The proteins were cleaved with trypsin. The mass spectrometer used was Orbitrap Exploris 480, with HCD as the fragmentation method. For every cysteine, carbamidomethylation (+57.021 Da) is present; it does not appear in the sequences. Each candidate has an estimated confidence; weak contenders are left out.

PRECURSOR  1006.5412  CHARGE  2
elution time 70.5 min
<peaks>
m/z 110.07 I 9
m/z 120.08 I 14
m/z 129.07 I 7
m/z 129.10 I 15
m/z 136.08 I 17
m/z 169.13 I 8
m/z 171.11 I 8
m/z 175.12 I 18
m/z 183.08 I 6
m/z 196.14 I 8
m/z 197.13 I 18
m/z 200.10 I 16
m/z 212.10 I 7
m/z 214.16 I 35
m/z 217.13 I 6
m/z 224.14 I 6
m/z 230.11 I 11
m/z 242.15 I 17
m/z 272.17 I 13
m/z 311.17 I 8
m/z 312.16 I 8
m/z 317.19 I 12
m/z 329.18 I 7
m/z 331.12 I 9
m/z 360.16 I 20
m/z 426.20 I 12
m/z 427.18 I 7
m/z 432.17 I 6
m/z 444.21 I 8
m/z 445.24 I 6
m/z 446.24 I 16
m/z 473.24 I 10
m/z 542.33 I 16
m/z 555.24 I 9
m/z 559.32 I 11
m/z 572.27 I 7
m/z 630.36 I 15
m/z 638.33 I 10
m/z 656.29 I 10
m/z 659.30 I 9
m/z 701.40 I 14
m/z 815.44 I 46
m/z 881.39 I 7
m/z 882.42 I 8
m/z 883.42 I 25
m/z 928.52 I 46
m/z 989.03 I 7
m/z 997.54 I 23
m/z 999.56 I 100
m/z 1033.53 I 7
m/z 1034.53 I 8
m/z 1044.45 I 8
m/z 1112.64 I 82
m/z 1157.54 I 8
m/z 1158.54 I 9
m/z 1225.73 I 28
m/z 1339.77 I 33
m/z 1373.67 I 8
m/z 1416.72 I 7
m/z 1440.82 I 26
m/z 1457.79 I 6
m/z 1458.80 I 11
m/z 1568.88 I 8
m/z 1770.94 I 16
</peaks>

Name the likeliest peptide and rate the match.
QISDQTNLLALNAAIEAAR
Conf.: very strong, 99%

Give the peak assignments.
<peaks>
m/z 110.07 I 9 unknown
m/z 120.08 I 14 unknown
m/z 129.07 I 7 unknown
m/z 129.10 I 15 unknown
m/z 136.08 I 17 unknown
m/z 169.13 I 8 unknown
m/z 171.11 I 8 unknown
m/z 175.12 I 18 y1+
m/z 183.08 I 6 unknown
m/z 196.14 I 8 unknown
m/z 197.13 I 18 unknown
m/z 200.10 I 16 unknown
m/z 212.10 I 7 int(QT-H2O)
m/z 214.16 I 35 a2+
m/z 217.13 I 6 unknown
m/z 224.14 I 6 b2-H2O+
m/z 230.11 I 11 int(QT)
m/z 242.15 I 17 b2+
m/z 272.17 I 13 unknown
m/z 311.17 I 8 b3-H2O+
m/z 312.16 I 8 b3-NH3+
m/z 317.19 I 12 y3+
m/z 329.18 I 7 b3+
m/z 331.12 I 9 int(SDQ)
m/z 360.16 I 20 unknown
m/z 426.20 I 12 b4-H2O+
m/z 427.18 I 7 b4-NH3+
m/z 432.17 I 6 int(SDQT)
m/z 444.21 I 8 b4+
m/z 445.24 I 6 unknown
m/z 446.24 I 16 y4+
m/z 473.24 I 10 unknown
m/z 542.33 I 16 unknown
m/z 555.24 I 9 b5-NH3+
m/z 559.32 I 11 y5+
m/z 572.27 I 7 b5+
m/z 630.36 I 15 y6+
m/z 638.33 I 10 unknown
m/z 656.29 I 10 b6-NH3+
m/z 659.30 I 9 unknown
m/z 701.40 I 14 y7+
m/z 815.44 I 46 y8+
m/z 881.39 I 7 unknown
m/z 882.42 I 8 unknown
m/z 883.42 I 25 b8-NH3+
m/z 928.52 I 46 y9+
m/z 989.03 I 7 unknown
m/z 997.54 I 23 precursor-H2O++
m/z 999.56 I 100 y10+
m/z 1033.53 I 7 unknown
m/z 1034.53 I 8 unknown
m/z 1044.45 I 8 unknown
m/z 1112.64 I 82 y11+
m/z 1157.54 I 8 unknown
m/z 1158.54 I 9 unknown
m/z 1225.73 I 28 y12+
m/z 1339.77 I 33 y13+
m/z 1373.67 I 8 unknown
m/z 1416.72 I 7 unknown
m/z 1440.82 I 26 y14+
m/z 1457.79 I 6 unknown
m/z 1458.80 I 11 unknown
m/z 1568.88 I 8 y15+
m/z 1770.94 I 16 y17+
</peaks>

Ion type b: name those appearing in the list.
b2, b3, b4 and b5.

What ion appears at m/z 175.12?
Ion y1+ is the peak at m/z 175.12: the last residue (R), charge 1+.

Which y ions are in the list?
y1, y3, y4, y5, y6, y7, y8, y9, y10, y11, y12, y13, y14, y15 and y17.